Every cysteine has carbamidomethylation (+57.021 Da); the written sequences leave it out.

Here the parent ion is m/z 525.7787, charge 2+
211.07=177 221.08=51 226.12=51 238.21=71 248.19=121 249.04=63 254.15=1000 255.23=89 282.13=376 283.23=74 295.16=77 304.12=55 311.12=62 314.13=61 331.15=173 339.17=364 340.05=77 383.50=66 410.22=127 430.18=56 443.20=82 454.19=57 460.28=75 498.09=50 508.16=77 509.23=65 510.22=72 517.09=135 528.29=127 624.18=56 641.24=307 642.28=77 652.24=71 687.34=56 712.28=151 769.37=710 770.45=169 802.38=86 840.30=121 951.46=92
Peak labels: y2 +TK (248.19), y4 +LV (460.28), y7 +GAV (687.34), y8 +D (802.38), a2 (221.08), y4-NH3 or y9-H2O²⁺ (443.20), precursor-H2O²⁺ (517.09)
Best candidate: M(ox)TDGAVLVTK
Confidence: 0.90
Modifications: oxidation on M1
Molecular formula: C44H79N11O16S
Calculated mass: 1049.5427 Da
Precursor error: +0.1 ppm
Protein's organism: Bacillus subtilis
Observed mass: 1049.543 Da

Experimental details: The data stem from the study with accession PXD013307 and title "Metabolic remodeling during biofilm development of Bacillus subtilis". The sample analysed here came from Bacillus subtilis subsp. subtilis NCIB 3610 = ATCC 6051 = DSM 10. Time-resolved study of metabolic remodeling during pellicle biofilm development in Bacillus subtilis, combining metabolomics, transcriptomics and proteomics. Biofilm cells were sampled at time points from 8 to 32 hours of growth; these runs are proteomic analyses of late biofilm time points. The sample: strain: NCIB 3610; material: pellicle biofilm cells; time: 32 h. Proteolytic enzyme: trypsin. Spectra were acquired by HCD fragmentation. The fragment scans are low resolution (about ±0.5 m/z).